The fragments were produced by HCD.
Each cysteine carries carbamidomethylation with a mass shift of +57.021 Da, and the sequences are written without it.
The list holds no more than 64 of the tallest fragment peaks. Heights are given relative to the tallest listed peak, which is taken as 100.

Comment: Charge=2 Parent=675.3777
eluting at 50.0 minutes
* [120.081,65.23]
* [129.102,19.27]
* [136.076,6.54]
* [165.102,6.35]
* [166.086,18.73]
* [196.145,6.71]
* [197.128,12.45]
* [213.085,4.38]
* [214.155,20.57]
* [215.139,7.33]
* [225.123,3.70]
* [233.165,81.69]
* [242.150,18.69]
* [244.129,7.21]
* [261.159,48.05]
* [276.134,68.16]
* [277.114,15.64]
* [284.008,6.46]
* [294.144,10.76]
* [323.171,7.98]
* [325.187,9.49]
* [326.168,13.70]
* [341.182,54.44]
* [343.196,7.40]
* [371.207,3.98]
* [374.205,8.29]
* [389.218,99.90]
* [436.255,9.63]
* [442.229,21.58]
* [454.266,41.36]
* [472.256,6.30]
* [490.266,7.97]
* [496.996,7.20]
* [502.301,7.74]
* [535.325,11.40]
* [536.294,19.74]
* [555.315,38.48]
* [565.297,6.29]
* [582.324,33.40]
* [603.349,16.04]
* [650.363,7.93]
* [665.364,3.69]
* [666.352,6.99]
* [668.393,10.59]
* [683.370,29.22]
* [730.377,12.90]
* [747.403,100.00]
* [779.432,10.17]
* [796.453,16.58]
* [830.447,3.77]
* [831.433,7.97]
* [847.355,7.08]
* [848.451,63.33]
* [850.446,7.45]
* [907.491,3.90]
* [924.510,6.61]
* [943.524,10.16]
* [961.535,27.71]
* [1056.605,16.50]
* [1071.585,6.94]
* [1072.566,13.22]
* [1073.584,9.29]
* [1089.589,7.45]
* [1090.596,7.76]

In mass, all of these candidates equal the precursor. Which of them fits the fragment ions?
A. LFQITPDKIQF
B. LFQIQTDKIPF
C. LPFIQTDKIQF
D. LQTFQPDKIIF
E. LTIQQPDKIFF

LFQITPDKIQF, listed as A. b and y ions matched in the spectrum: 14 for A, 7 for B, 6 for C, 6 for D and 3 for E.

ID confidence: very strong
Labelled peaks: 120.081 imm(F) | 166.086 y1 | 197.128 internal IT-H2O | 213.085 internal PD | 214.155 internal QI-CO | 215.139 internal IT | 233.165 a2 | 242.150 internal QI | 244.129 internal DK | 261.159 b2 | 276.134 y2-H2O | 294.144 y2 | 325.187 internal QIT-H2O | 341.182 internal PDK | 343.196 internal QIT | 371.207 b3-H2O | 374.205 y6 2+ | 389.218 b3 | 442.229 internal TPDK | 454.266 internal PDKI | 490.266 internal FQIT | 502.301 b4 | 535.325 y4 | 536.294 y9-H2O 2+ | 582.324 internal PDKIQ | 603.349 b5 | 683.370 b6-NH3 | 730.377 y6-NH3 | 747.403 y6 | 830.447 y7-H2O | 848.451 y7 | 943.524 b8 | 961.535 y8 | 1056.605 b9 | 1071.585 y9-H2O | 1072.566 y9-NH3 | 1089.589 y9 | 1090.596 y9 iso1